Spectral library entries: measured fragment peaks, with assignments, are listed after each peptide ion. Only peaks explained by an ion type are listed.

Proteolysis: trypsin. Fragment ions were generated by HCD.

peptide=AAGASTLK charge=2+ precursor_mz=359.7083
84.0801	82	imm. K-NH3
86.0958	51	imm. L/I
115.0858	42	a2
129.1014	99	y1-H2O
130.0855	57	y1-NH3
143.0807	31	b2
147.1120	100	y1
260.1960	13	y2
576.3344	41	y6
647.3670	12	y7
How sure: 90%

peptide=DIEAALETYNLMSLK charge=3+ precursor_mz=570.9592
102.0544	8	imm. E
136.0746	34	imm. Y
147.1113	13	y1
185.1267	13	internal AL
201.1226	100	a2
229.1201	21	b2
347.2274	26	y3
429.2041	17	b4
478.2738	16	y4
500.2329	18	b5
705.3990	34	y6
868.4464	18	y7
How sure: 99%

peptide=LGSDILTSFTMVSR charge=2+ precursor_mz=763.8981
120.0792	21	imm. F
175.1183	23	y1
373.1714	41	b4
458.2619	35	a5
486.2615	20	b5
740.3786	16	y6
810.3791	25	y7-NH3
827.4033	53	y7
928.4532	100	y8
1035.5452	23	b10
1041.5327	92	y9
1136.5909	38	y10-H2O
1137.6151	22	y10-NH3
1154.6057	23	y10
How sure: 98%